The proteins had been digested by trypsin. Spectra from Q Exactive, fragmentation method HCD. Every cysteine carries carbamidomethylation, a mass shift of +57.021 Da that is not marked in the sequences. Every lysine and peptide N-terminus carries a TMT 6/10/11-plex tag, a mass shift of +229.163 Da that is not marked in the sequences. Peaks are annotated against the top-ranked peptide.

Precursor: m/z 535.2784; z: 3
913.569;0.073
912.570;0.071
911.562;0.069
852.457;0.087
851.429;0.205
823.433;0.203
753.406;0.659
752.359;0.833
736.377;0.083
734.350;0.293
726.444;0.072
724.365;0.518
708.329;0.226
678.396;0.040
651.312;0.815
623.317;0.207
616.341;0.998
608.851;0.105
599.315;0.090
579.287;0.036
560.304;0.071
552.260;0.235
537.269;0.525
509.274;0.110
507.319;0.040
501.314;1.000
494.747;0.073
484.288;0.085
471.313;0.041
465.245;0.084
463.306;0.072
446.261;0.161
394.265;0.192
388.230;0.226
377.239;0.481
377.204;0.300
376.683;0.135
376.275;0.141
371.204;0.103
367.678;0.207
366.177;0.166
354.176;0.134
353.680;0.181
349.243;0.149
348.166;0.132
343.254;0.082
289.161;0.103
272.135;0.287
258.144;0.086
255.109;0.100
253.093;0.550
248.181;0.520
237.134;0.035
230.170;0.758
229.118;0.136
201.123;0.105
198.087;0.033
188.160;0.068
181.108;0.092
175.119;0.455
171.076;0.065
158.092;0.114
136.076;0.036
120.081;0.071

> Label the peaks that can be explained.
m/z 175.119: y1
m/z 289.161: y2
m/z 388.230: y3
m/z 501.314: y4
m/z 616.341: y5
m/z 753.406: y6
m/z 377.204: y6(2+)
m/z 377.239: b1
m/z 537.269: b2
m/z 651.312: b3
m/z 752.359: b4
m/z 851.429: b5
m/z 494.747: b6(2+)
m/z 552.260: b7(2+)
m/z 158.092: y1-NH3
m/z 272.135: y2-NH3
m/z 371.204: y3-NH3
m/z 484.288: y4-NH3
m/z 599.315: y5-NH3
m/z 736.377: y6-NH3
m/z 734.350: b4-H2O
m/z 349.243: a1
m/z 509.274: a2
m/z 623.317: a3
m/z 724.365: a4
m/z 823.433: a5
m/z 201.123: int. TV
m/z 229.118: int. DI
m/z 237.134: int. VH
m/z 253.093: int. HD
m/z 366.177: int. HDI
m/z 465.245: int. VHDI
m/z 120.081: Imm-F
m/z 230.170: tag ion

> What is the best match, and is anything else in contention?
{"FCNTVHDIVNR": 0.99}

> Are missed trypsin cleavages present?
No missed sites.